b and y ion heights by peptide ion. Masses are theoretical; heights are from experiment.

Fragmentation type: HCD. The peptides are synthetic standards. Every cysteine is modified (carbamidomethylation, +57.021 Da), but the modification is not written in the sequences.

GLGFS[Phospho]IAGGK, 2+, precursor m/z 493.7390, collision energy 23
147.113 / 2 (y1)
171.113 / 37 (b2)
228.134 / 11 (b3)
261.156 / 12 (y3)
332.193 / 10 (y4)
375.203 / 3 (b4)
380.175 / 3 (y7(2+))
408.686 / 34 (y8(2+))
465.228 / 9 (y9(2+))
612.275 / 20 (y6)
726.322 / 3 (b7)
759.344 / 8 (y7)
816.365 / 100 (y8)

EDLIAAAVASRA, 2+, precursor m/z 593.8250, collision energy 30
245.077 / 5 (b2)
246.156 / 3 (y2)
333.188 / 10 (y3)
358.161 / 93 (b3)
404.225 / 27 (y4)
471.245 / 8 (b4)
503.294 / 32 (y5)
542.282 / 6 (b5)
574.331 / 50 (y6)
613.319 / 4 (b6)
645.368 / 76 (y7)
684.356 / 3 (b7)
716.405 / 100 (y8)
829.489 / 15 (y9)

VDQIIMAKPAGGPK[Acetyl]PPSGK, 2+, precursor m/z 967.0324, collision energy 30
215.103 / 1 (b2)
343.161 / 44 (b3)
388.219 / 10 (y4)
456.245 / 35 (b4)
485.272 / 96 (y5)
569.329 / 19 (b5)
581.833 / 2 (y12(2+))
682.871 / 3 (y14(2+))
700.370 / 9 (b6)
739.413 / 8 (y15(2+))
752.430 / 6 (y7)
771.407 / 12 (b7)
795.955 / 3 (y16(2+))
809.452 / 6 (y8)
859.985 / 10 (y17(2+))
866.473 / 12 (y9)
1034.563 / 100 (y11)
1162.658 / 27 (y12)
1233.695 / 22 (y13)
1364.735 / 24 (y14)
1448.793 / 15 (b14)
1477.820 / 16 (y15)

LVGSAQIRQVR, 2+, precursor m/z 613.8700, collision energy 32
175.119 / 100 (y1)
213.160 / 49 (b2)
270.181 / 12 (b3)
274.187 / 7 (y2)
336.219 / 2 (y5(2+))
357.213 / 6 (b4)
400.248 / 7 (y6(2+))
402.246 / 20 (y3)
428.250 / 4 (b5)
435.767 / 11 (y7(2+))
477.280 / 4 (b9(2+))
479.283 / 7 (y8(2+))
507.794 / 32 (y9(2+))
526.814 / 2 (b10(2+))
556.309 / 6 (b6)
557.328 / 28 (y10(2+))
558.347 / 4 (y4)
669.393 / 2 (b7)
671.431 / 5 (y5)
799.490 / 2 (y6)
825.494 / 10 (b8)
870.527 / 4 (y7)
953.553 / 11 (b9)
957.559 / 2 (y8)
1014.580 / 16 (y9)
1052.621 / 36 (b10)
1113.649 / 1 (y10)

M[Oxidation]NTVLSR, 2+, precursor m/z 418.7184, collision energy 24
175.119 / 11 (y1)
237.655 / 2 (y4(2+))
262.086 / 66 (b2)
262.151 / 43 (y2)
363.133 / 20 (b3)
375.235 / 100 (y3)
462.202 / 5 (b4)
474.303 / 76 (y4)
575.351 / 85 (y5)
689.394 / 28 (y6)

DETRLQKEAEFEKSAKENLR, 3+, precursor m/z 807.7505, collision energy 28
175.119 / 18 (y1)
402.246 / 9 (y3)
473.277 / 36 (y8(2+))
531.289 / 18 (y4)
537.799 / 9 (y9(2+))
611.333 / 27 (y10(2+))
659.383 / 27 (y5)
674.331 / 9 (b11(2+))
711.373 / 27 (y12(2+))
730.421 / 27 (y6)
738.852 / 27 (b12(2+))
743.368 / 27 (b6)
775.894 / 18 (y13(2+))
802.899 / 64 (b13(2+))
817.453 / 100 (y7)
846.415 / 18 (b14(2+))
871.463 / 9 (b7)
881.934 / 18 (b15(2+))
945.548 / 36 (y8)
945.981 / 9 (b16(2+))
1000.506 / 9 (b8)
1074.590 / 18 (y9)
1200.585 / 9 (b10)

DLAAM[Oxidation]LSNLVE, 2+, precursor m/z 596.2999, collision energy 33
148.060 / 100 (y1)
229.118 / 42 (b2)
247.129 / 51 (y2)
300.155 / 21 (b3)
371.193 / 13 (b4)
518.228 / 25 (b5)
631.312 / 30 (b6)
674.372 / 2 (y6)
718.344 / 13 (b7)
832.387 / 32 (b8)
945.471 / 69 (b9)
963.482 / 1 (y9)

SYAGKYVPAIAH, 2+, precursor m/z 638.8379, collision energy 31
156.077 / 100 (y1)
227.114 / 50 (y2)
251.103 / 26 (b2)
322.140 / 10 (b3)
340.198 / 6 (y3)
379.161 / 3 (b4)
411.235 / 3 (y4)
433.724 / 2 (b8(2+))
449.761 / 4 (y8(2+))
469.243 / 2 (b9(2+))
478.272 / 7 (y9(2+))
507.256 / 5 (b5)
508.288 / 47 (y5)
513.790 / 20 (y10(2+))
595.322 / 5 (y11(2+))
607.356 / 13 (y6)
670.320 / 12 (b6)
769.388 / 20 (b7)
770.420 / 25 (y7)
866.441 / 1 (b8)
937.478 / 12 (b9)
955.536 / 9 (y9)
1026.573 / 9 (y10)
1050.562 / 10 (b10)
1121.599 / 14 (b11)

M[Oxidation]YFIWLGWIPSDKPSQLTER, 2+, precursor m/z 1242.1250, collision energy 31
175.119 / 4 (y1)
311.106 / 16 (b2)
405.209 / 2 (y3)
458.174 / 35 (b3)
518.293 / 3 (y4)
571.258 / 12 (b4)
629.325 / 3 (y11(2+))
757.338 / 11 (b5)
807.418 / 5 (y14(2+))
830.437 / 15 (y7)
870.422 / 8 (b6)
927.443 / 7 (b7)
956.999 / 8 (y16(2+))
958.532 / 31 (y8)
1013.541 / 3 (y17(2+))
1073.559 / 4 (y9)
1087.076 / 2 (y18(2+))
1113.523 / 8 (b8)
1160.591 / 2 (y10)
1226.607 / 3 (b9)
1257.643 / 100 (y11)
1370.727 / 22 (y12)
1556.807 / 11 (y13)
1613.828 / 37 (y14)
1726.912 / 15 (y15)
1912.992 / 11 (y16)

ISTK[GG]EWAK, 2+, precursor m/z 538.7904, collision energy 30
147.113 / 18 (y1)
201.123 / 20 (b2)
218.150 / 12 (y2)
388.208 / 3 (y5(2+))
404.229 / 17 (y3)
430.219 / 5 (b6(2+))
438.732 / 21 (y6(2+))
482.248 / 20 (y7(2+))
533.272 / 17 (y4)
673.352 / 2 (b5)
775.410 / 21 (y5)
859.431 / 4 (b6)
876.457 / 54 (y6)
930.468 / 4 (b7)
963.489 / 100 (y7)